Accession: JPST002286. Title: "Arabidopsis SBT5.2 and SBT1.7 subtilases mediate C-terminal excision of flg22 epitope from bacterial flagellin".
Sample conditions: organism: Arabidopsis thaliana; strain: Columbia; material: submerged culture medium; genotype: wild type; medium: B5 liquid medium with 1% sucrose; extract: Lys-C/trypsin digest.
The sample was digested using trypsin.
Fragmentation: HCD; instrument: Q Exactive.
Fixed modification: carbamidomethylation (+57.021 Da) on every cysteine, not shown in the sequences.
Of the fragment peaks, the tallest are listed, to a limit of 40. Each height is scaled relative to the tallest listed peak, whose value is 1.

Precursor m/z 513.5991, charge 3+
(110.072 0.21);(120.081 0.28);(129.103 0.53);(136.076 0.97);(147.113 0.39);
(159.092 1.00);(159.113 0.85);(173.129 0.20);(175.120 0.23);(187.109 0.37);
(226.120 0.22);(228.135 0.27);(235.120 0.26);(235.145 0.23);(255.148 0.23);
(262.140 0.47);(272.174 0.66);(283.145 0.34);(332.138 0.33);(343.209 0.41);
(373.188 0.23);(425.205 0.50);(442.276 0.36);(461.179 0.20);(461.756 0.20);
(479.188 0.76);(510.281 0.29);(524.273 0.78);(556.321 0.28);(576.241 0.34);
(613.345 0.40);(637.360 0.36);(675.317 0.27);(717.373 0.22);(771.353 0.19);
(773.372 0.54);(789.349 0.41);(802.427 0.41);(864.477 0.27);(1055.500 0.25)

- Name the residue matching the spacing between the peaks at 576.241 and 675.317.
  They sit 99.076 apart, and that matches valine (V) (residue mass 99.068).

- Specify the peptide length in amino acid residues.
  Its length is 13 residues.

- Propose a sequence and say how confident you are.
  HPDEPVNLIVYDK (confidence 0.99)

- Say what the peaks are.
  {"H immonium": 110.072, "y1-H2O": 129.103, "Y immonium": 136.076, "y1": 147.113, "internal-NL": 228.135, "b2": 235.120, "y2": 262.140, "b3-H2O": 332.138, "y3": 425.205, "b4-H2O": 461.179, "b4": 479.188, "y4": 524.273, "b5": 576.241, "y5": 637.360, "b6": 675.317, "b7-H2O": 771.353, "b7": 789.349, "y7": 864.477}

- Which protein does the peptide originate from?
  Protein C2-DOMAIN ABA-RELATED 7 (CAR7, Q9SSL1, Arabidopsis thaliana), residues 62 to 74 (shared; other genes: 2).